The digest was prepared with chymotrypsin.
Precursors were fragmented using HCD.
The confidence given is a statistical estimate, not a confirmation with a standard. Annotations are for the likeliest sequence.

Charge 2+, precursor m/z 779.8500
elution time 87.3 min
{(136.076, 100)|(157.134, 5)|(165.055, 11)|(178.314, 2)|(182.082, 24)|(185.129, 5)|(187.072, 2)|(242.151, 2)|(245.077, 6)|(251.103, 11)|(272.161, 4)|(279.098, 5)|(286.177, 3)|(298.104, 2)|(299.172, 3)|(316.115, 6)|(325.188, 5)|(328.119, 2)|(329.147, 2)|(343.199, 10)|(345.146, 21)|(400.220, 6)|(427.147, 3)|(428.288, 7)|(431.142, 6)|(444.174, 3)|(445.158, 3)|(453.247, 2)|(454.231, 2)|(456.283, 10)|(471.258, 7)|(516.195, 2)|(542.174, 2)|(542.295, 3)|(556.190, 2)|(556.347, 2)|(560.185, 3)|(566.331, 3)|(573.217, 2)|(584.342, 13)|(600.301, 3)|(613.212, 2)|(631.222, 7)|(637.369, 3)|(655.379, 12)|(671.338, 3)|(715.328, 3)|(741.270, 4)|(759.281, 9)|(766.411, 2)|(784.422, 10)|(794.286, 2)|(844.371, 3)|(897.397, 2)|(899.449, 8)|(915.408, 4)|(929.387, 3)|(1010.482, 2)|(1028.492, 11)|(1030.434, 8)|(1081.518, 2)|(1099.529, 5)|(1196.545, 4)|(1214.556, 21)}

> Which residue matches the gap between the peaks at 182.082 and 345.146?
The difference is 163.064, which corresponds to tyrosine (Y), residue mass 163.063.

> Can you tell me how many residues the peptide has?
14 residues long.

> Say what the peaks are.
y1 +Y = 182.08; y2 +Y = 345.15; b2 +AI = 185.13; b3 +T = 286.18; b4 +G = 343.20; b5 +L = 456.28; b6 +Q = 584.34; b7 +A = 655.38; b8 +E = 784.42; b9 +D = 899.45; b10 +E = 1028.49; b11 +A = 1099.53; b12 +D = 1214.56; b4-H2O = 325.19; b6-H2O = 566.33; b7-H2O = 637.37; b8-H2O = 766.41; b10-H2O = 1010.48; b11-H2O = 1081.52; b12-H2O = 1196.55; a2 = 157.13; a5 = 428.29; a6 = 556.35; int(AD) = 187.07; int(LQ) = 242.15; int(ED) = 245.08; int(DY-CO) = 251.10; int(ITG) = 272.16; int(DY) = 279.10; int(AED-H2O) = 298.10; int(GLQ) = 299.17; int(AED) = 316.12; int(QAE) = 329.15; int(TGLQ) = 400.22; int(DEAD) = 431.14; int(QAED) = 444.17; int(AEDE) = 445.16; immonium Y = 136.08

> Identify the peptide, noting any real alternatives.
AITGLQAEDEADYY
Reliability: 0.99

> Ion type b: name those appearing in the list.
b2, b3, b4, b5, b6, b7, b8, b9, b10, b11 and b12.

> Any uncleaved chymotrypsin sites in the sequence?
2 altogether: after L5 and Y13.

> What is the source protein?
Immunoglobulin lambda variable 1-40 (IGLV1-40, P01703), residues 95 to 108.

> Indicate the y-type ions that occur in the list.
y1 and y2.